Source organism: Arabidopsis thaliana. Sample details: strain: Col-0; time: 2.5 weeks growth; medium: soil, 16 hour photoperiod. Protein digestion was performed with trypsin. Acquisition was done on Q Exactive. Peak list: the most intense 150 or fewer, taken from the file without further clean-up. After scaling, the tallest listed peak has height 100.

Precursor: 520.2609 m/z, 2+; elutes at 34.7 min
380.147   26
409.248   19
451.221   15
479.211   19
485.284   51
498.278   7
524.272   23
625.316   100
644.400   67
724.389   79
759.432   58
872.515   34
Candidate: EWVTDYVK
ID confidence: 99%
Modifications: none; Calculated mass: 1038.5022 Da; Error: +4.8 ppm; Bond coverage: 4 of 7; Precursor neutral mass: 1038.507 Da; Stretches of unproven order: E1-W2, Y6-K8
Peak annotations:
380.147	int. TDY
409.248	y3
479.211	int. VTDY
524.272	y4
625.316	y5
724.389	y6